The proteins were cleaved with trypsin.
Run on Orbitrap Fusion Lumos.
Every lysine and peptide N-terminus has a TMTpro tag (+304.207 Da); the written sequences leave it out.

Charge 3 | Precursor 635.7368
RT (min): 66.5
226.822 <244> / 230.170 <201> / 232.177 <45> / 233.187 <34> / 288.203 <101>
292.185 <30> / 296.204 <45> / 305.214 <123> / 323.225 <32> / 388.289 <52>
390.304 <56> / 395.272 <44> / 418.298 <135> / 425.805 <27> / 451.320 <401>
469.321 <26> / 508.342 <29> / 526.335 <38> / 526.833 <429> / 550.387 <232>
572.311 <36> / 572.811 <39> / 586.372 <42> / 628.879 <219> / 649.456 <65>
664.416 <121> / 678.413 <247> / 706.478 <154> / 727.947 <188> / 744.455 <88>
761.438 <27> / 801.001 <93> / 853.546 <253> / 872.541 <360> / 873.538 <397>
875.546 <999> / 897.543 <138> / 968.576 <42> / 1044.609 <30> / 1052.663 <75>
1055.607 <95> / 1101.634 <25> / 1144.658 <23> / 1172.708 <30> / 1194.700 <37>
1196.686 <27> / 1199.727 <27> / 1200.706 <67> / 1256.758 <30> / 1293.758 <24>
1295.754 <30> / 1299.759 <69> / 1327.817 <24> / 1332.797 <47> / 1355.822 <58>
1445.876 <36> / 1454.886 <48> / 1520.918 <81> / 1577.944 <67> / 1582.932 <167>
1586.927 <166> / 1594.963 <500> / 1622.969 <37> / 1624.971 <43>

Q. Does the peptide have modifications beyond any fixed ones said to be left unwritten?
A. No modifications to list.

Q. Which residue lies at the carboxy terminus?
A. It is lysine (K).

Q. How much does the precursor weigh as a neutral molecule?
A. 1904.189 Da, the result of (m/z minus 1.00728) times 3.

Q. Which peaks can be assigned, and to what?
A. b4(2+) = 526.83; y1 = 451.32; y5 = 853.55; b7(2+) = 678.41; y2 = 550.39; b6(2+) = 628.88; b8(2+) = 727.95; y4 = 706.48; b1 = 418.30; tag ion = 305.21; y7 = 1055.61; y8(2+) = 744.46; b4 = 1052.66; y3 = 649.46; b7 = 1355.82; a1 = 390.30; b8 = 1454.89; y6 = 968.58; b6 = 1256.76; b2(2+) = 425.81; b5 = 1199.73; b3(2+) = 469.32; a7 = 1327.82

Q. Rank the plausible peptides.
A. LKSDFGVVK (prob. 99%)

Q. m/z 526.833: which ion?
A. m/z 526.833, ion b4(2+), the first 4 residues (LKSD), charge 2+.

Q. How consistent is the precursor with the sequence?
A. The computed m/z is 635.7378; the error is therefore -1.6 ppm.

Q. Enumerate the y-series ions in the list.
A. y1, y2, y3, y4, y5, y6, y7 and y8.